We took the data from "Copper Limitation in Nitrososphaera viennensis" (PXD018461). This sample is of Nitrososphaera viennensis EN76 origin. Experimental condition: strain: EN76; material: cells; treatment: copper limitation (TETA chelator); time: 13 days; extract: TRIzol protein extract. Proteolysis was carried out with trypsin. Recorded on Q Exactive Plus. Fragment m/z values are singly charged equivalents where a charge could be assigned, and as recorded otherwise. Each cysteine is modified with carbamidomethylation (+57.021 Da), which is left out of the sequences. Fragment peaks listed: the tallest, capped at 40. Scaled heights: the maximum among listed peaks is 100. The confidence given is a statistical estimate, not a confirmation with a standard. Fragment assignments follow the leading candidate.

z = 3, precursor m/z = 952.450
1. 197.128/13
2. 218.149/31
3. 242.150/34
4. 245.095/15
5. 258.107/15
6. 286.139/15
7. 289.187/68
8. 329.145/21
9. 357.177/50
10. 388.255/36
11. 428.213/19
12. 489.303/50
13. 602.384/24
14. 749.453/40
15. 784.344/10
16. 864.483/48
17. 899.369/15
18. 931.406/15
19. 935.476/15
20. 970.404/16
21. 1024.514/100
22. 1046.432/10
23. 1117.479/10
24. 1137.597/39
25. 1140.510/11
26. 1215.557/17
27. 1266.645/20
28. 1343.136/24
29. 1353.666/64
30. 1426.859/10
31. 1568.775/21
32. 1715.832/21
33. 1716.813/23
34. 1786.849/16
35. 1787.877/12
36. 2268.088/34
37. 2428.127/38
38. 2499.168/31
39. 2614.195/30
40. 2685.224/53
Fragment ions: {"y2 +AK": 218.149, "y3 +A": 289.187, "y4 +V": 388.255, "y5 +T": 489.303, "y6 +L": 602.384, "y7 +F": 749.453, "y8 +D": 864.483, "y9 +C": 1024.514, "y10 +L": 1137.597, "y11 +E": 1266.645, "y12 +S": 1353.666, "y14 +SQ": 1568.775, "y15 +F": 1715.832, "y16 +A": 1786.849, "y21": 2268.088, "y22 +C": 2428.127, "y23 +A": 2499.168, "y24 +D": 2614.195, "y25 +A": 2685.224, "b3 +AVA": 242.150, "b4 +D": 357.177, "b5 +A": 428.213, "b12": 1140.510, "internal-ADA": 258.107, "internal-VAD": 286.139}
Best match: AVADACTVSGHAFSQSELCDFLTVAAK [almost certain]
Chemical formula: C122H191N33O42S2 | Monoisotopic mass: 2854.3266 Da | Intensity explained: 80% | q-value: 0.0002 | Protein match: Uncharacterized protein (NVIE_004270, A0A060HN22) | Protein positions: 67-93 | Protein's organism: Nitrososphaera viennensis | Residues whose order the peaks leave open: A1-V2, T7-H11, S14-Q15, A26-K27